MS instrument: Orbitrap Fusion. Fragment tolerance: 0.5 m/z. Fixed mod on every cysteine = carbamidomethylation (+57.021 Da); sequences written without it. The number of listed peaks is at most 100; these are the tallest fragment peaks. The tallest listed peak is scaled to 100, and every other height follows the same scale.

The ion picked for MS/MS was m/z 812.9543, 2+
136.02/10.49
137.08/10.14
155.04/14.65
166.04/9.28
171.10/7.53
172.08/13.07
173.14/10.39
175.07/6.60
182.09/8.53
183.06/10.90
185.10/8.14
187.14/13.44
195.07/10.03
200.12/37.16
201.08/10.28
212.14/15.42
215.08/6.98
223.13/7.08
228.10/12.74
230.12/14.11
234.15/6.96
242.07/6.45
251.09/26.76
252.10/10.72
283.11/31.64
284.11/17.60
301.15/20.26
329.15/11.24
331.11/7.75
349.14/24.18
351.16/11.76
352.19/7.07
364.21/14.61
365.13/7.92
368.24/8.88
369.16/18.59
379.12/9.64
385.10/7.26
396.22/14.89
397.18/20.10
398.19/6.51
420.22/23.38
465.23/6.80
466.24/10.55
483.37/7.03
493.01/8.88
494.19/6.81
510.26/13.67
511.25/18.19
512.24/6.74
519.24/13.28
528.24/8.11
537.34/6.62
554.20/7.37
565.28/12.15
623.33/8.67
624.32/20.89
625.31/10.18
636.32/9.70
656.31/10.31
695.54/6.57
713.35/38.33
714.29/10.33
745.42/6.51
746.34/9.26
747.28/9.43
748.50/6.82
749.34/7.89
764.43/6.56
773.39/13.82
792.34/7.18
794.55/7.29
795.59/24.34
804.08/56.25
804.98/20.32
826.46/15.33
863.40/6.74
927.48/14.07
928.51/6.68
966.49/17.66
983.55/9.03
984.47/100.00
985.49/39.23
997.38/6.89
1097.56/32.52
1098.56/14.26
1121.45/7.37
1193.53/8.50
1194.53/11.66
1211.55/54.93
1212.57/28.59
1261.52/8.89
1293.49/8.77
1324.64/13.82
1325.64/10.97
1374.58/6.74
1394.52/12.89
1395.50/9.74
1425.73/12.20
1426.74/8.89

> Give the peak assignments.
155.04 y1+ +K[Label:13C(6)15N(2)], 212.14 y2+ +G, 349.14 y3+ +H, 420.22 y4+ +A, 519.24 y5+ +V, 656.31 y6+ +H, 713.35 y7+ +G, 826.46 y8+ +I, 927.48 y9+ +T, 984.47 y10+ +G, 493.01 y10++, 1097.56 y11+ +I, 1211.55 y12+ +N, 1324.64 y13+ +I, 1425.73 y14+ +T, 200.12 b2+ +QA, 301.15 b3+ +T, 528.24 b5+ +IN, 195.07 y2-NH3+, 331.11 y3-H2O+, 966.49 y10-H2O+, 182.09 b2-H2O+, 183.06 b2-NH3+, 283.11 b3-H2O+, 396.22 b4-H2O+, 397.18 b4-NH3+, 510.26 b5-H2O+, 511.25 b5-NH3+, 623.33 b6-H2O+, 624.32 b6-NH3+, 172.08 a2+, 804.08 parent-H2O++, 398.19 b4-NH3+ iso1, 512.24 b5-NH3+ iso1, 625.31 b6-NH3+ iso1, 714.29 y7+ iso1, 928.51 y9+ iso1, 985.49 y10+ iso1, 1098.56 y11+ iso1, 1212.57 y12+ iso1, 1325.64 y13+ iso1, 1426.74 y14+ iso1

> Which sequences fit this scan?
QATINIGTIGHVAHGK[Label:13C(6)15N(2)]
Conf.: 0.99
Could also be: none found

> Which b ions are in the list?
b2, b3 and b5.

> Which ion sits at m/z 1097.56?
What appears at m/z 1097.56 is y11+, namely the last 11 residues (IGTIGHVAHGK), charge 1+.